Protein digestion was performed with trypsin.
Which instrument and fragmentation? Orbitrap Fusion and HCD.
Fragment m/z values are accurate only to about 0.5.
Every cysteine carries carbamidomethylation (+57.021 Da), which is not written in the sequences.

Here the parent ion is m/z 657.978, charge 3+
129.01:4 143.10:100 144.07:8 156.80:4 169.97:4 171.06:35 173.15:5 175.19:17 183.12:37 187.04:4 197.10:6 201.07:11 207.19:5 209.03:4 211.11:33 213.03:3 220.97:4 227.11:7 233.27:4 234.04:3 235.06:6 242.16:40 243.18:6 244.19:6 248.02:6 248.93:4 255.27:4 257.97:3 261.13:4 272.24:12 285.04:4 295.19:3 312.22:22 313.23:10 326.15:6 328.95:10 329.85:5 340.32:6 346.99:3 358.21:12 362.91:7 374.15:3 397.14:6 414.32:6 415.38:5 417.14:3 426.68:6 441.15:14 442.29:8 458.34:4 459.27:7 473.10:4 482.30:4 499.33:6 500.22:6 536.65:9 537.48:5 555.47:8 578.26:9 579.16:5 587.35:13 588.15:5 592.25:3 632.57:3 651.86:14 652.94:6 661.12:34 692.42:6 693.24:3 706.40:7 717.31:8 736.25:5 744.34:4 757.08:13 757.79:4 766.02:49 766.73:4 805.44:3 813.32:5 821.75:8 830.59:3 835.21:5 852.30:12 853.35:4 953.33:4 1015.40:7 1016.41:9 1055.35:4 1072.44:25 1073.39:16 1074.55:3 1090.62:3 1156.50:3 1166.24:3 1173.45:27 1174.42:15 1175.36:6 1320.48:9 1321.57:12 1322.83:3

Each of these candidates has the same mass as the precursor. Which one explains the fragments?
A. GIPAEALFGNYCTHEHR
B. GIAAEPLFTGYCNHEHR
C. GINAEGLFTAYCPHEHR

B (GIAAEPLFTGYCNHEHR). The b and y ion matches total 16 for A, 24 for B and 13 for C.

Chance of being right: 99%
Peaks accounted for: 143.10: a2; 171.06: b2; 175.19: y1; 242.16: b3; 312.22: y2; 358.21: y8(3+); 441.15: y3; 536.65: y8(2+); 578.26: y4; 587.35: y9(2+); 661.12: y10(2+); 692.42: y5; 693.24: y5 isotope; 717.31: y11(2+); 766.02: y12(2+); 852.30: y6; 853.35: y6 isotope; 1015.40: y7; 1072.44: y8; 1073.39: y8 isotope; 1173.45: y9; 1174.42: y9 isotope; 1320.48: y10